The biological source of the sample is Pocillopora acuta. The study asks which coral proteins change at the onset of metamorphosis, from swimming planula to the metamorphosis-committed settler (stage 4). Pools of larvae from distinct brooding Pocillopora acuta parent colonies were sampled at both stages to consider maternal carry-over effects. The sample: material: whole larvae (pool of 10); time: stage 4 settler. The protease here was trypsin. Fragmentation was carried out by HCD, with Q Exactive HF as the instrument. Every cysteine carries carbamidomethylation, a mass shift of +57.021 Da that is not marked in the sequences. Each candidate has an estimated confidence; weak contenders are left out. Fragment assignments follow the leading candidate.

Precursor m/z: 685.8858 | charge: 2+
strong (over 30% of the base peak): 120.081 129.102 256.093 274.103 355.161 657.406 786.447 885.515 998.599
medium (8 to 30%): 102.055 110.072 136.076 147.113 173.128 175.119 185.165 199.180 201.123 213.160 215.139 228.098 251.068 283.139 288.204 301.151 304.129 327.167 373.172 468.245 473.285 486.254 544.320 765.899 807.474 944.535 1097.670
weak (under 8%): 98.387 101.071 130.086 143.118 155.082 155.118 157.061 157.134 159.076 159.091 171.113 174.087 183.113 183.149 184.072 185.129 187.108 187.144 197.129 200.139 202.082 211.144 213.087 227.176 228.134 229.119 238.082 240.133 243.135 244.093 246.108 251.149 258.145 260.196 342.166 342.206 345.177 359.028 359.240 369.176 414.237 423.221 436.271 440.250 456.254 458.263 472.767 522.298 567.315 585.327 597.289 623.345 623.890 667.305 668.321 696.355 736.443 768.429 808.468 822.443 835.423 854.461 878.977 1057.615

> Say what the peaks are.
| m/z | ion |
|---|---|
| 175.12 | y1 +R |
| 288.20 | y2 +L |
| 359.24 | y3 +A |
| 473.29 | y4 +N |
| 544.32 | y5 +A |
| 657.41 | y6 +L |
| 786.45 | y7 +E |
| 885.52 | y8 +V |
| 998.60 | y9 +L |
| 1097.67 | y10 +V |
| 274.10 | b3 +DGT |
| 373.17 | b4 +V |
| 486.25 | b5 +L |
| 585.33 | b6 +V |
| 456.25 | y4-NH3 |
| 256.09 | b3-H2O |
| 355.16 | b4-H2O |
| 468.25 | b5-H2O |
| 567.32 | b6-H2O |
| 696.36 | b7-H2O |
| 246.11 | a3 |
| 345.18 | a4 |
| 458.26 | a5 |
| 157.13 | internal LA-CO |
| 159.08 | internal GT |
| 173.13 | internal TV-CO |
| 183.11 | internal TV-H2O |
| 185.13 | internal LA |
| 185.17 | internal VL-CO |
| 201.12 | internal TV |
| 213.16 | internal VL |
| 215.14 | internal EL-CO |
| 229.12 | internal VE |
| 240.13 | internal GTV-H2O |
| 243.14 | internal EL |
| 258.15 | internal GTV |
| 102.06 | immonium E |

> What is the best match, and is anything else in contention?
DGTVLVELANALR
Confidence: 99%